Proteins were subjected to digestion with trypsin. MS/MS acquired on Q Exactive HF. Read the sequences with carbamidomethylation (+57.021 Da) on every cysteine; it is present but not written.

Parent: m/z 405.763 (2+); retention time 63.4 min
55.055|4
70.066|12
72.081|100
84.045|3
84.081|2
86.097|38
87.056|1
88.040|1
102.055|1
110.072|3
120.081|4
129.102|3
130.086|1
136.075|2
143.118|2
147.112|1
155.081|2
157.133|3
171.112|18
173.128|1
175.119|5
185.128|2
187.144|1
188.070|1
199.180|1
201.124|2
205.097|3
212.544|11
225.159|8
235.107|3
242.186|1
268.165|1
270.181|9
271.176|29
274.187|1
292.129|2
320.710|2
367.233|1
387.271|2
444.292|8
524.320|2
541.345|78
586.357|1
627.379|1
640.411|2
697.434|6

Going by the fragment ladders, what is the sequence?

Precursor neutral mass is 809.511 Da (m/z 405.763, charge state 2+).

y series (read from the C-terminus; start 19.018, water plus a proton):
y1 175.119: +156.101 = R
y2 274.187: +99.068 = V
y3 387.271: +113.084 = L/I
y4 444.292: +57.021 = G
y5 541.345: +97.053 = P
y6 640.411: +99.066 = V
y7 697.434: +57.023 = G
Delta (MH+ - last y): 113.08 = L/I

b ladder, starting at 1.007 for a proton, read from the N-terminus:
b2 171.112: +170.105 = tentatively A + V, or G + L/I, order unknown
b3 270.181: +99.069 = V
b4 367.233: +97.052 = P

The peptide that matches is LGVPGIVR, with a calculated mass of 809.512 Da. The masses do not tell L from I, so that choice is not read from the ladders.

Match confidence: 0.99
Annotated peaks: 72.08 = V immonium, 541.35 = y5, 86.10 = L/I immonium, 271.18 = y5(2+), 171.11 = b2, 70.07 = P immonium, 270.18 = b3, 444.29 = y4, 697.43 = y7, 175.12 = y1, 387.27 = y3, 524.32 = y5-17, 143.12 = a2, 640.41 = y6, 155.08 = PG internal, 320.71 = y6(2+), 367.23 = b4, 274.19 = y2, 242.19 = a3, 268.17 = PGI internal